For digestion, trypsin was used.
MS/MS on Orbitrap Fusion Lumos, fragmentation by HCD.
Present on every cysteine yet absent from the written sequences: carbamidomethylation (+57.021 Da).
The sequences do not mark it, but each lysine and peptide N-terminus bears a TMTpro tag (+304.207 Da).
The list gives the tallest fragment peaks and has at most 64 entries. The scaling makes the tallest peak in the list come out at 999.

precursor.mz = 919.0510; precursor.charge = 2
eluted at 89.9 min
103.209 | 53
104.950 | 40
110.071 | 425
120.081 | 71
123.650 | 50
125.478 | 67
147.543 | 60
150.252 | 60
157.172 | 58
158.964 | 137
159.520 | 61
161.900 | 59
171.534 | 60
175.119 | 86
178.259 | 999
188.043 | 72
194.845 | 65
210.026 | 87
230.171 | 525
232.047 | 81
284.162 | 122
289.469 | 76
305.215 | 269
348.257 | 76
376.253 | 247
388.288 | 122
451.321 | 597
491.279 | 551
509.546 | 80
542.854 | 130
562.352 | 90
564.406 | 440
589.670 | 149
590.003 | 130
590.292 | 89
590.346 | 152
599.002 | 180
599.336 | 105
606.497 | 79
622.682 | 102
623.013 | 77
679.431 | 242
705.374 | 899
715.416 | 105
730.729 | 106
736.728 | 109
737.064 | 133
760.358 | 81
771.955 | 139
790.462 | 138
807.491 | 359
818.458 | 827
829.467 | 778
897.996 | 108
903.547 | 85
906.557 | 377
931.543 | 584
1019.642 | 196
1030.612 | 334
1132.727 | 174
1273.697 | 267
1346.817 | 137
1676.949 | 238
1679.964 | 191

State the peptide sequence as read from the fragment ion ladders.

Taking the precursor at m/z 919.0510 with its charge of 2+, we get a neutral mass of 1836.087 Da.

Reading from the C-terminal end, the y series starts at water plus a proton (19.018):
y1 451.321: +432.303 = K(+304.21)
y2 564.406: +113.085 = L/I
y3 679.431: +115.025 = D
y4 807.491: +128.060 = Q
y5 906.557: +99.066 = V
y6 1019.642: +113.085 = L/I
y7 1132.727: +113.085 = L/I
y9 1346.817: +214.090 = maybe D + V; order not shown
Gap between the last y ion and the whole peptide (MH+): 490.28 = maybe W, or A + D, or E + G, after taking off the terminal +304.21; order not shown

Take a proton (1.007) as the start and read the b series from the N-terminus:
b1 376.253: +375.246 = A with the terminal +304.21
b2 491.279: +115.026 = D
b3 590.346: +99.067 = V
b4 705.374: +115.028 = D
b5 818.458: +113.084 = L/I
b6 931.543: +113.085 = L/I
b7 1030.612: +99.069 = V
b9 1273.697: +243.085 = maybe D + Q, or E + N, or G + W; order not shown
Spacing between the final b ion and MH+ minus water: 545.39 = maybe K(+304.21) + L/I; order not shown

The matched peptide reads ADVDLIVQDLK and has a calculated mass of 1836.085 Da. The steps do not tell L from I, so the letters chosen there are not shown by the ladders.

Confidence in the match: 0.99
Peak labels:
| m/z | ion |
|---|---|
| 305.22 | tag ion |
| 348.26 | a1 |
| 376.25 | b1 |
| 451.32 | y1 |
| 491.28 | b2 |
| 562.35 | a3 |
| 564.41 | y2 |
| 590.35 | b3 |
| 679.43 | y3 |
| 705.37 | b4 |
| 790.46 | y4-NH3 |
| 807.49 | y4 |
| 818.46 | b5 |
| 903.55 | a6 |
| 906.56 | y5 |
| 931.54 | b6 |
| 1019.64 | y6 |
| 1030.61 | b7 |
| 1132.73 | y7 |
| 1273.70 | b9 |
| 1346.82 | y9 |